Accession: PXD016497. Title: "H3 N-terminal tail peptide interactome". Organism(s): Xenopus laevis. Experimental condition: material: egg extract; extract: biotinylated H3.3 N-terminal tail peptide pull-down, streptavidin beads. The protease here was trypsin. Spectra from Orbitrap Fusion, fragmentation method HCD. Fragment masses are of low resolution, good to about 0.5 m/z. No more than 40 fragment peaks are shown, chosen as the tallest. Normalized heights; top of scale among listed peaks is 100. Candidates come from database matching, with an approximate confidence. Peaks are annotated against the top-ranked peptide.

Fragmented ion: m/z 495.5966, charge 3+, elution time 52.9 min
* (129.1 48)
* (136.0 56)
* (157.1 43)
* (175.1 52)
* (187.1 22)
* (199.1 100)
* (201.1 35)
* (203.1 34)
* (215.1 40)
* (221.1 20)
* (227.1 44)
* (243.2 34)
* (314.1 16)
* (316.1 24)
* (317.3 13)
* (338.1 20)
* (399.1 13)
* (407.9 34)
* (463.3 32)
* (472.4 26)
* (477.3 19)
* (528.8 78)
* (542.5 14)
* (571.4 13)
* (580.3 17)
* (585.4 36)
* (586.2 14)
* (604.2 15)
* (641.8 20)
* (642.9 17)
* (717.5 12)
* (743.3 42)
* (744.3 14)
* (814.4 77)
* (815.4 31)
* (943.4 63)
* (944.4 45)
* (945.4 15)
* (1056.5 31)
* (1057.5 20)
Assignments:
- imm. Y, 136.0
- y1-H2O, 157.1
- y1, 175.1
- b2, 203.1
- b3, 316.1
- y2, 338.1
- y6++, 407.9
- y7++, 472.4
- y8++, 528.8
- y4, 580.3
- y9++, 585.4
- y10++, 641.8
- y5, 743.3
- y5 isotope, 744.3
- y6, 814.4
- y6 isotope, 815.4
- y7, 943.4
- y7 isotope, 944.4
- y8, 1056.5
- y8 isotope, 1057.5
Peptide call: SDLLLEAYNKYR
Confidence: near certain, 99%
Modifications: none | Formula: C67H105N17O21 | Monoisotopic mass: 1483.7671 Da | Precursor mass error: +0.6 ppm | Measured neutral mass: 1483.768 Da | Residues the ladder does not order: S1-D2, N9-K10